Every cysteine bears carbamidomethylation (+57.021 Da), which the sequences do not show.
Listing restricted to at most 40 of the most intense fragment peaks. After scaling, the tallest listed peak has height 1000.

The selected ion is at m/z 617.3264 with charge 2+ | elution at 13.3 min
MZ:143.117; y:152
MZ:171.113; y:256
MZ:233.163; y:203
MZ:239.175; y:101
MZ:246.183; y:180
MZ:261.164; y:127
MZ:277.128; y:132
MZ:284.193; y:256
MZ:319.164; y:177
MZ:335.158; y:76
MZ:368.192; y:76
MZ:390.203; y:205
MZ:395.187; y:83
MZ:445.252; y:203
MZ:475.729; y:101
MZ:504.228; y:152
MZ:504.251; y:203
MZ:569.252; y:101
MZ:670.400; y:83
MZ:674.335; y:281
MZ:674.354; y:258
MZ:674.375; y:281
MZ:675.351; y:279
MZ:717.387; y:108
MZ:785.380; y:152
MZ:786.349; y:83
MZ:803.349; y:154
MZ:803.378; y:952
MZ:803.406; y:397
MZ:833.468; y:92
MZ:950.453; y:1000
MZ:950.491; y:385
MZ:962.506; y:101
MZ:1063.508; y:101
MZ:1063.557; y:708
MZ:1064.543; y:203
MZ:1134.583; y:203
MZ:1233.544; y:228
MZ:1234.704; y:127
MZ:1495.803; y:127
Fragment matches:
a(2) 143.117
b(2) 171.113
b(3) 284.193
y(3) 319.164
y(4) 390.203
y(9)²⁺ 475.729
y(5) 504.251
y(7) 674.354
y(8)-H2O 785.380
y(8)-NH3 786.349
y(8) 803.378
y(9) 950.453
y(10) 1063.557
y(11) 1134.583
Assignment: VALFEGINAGDK - tentative, 50%; or VAIFEGINAGDK - tentative, 50%

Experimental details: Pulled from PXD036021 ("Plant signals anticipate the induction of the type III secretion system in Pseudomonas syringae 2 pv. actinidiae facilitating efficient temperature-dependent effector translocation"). Sample organism: Pseudomonas syringae. Culture supernatants concentrated (3 kDa), acetone precipitated, solubilized in urea/thiourea/CHAPS, trypsin digested; micro-LC C18, TripleTOF 5600+, DDA and DIA (SWATH) label-free. Experimental condition: material: culture supernatant (secretome); medium: hrp-inducing minimal medium (HIM). The proteins had been digested by trypsin. Analysis was carried out on TripleTOF 5600.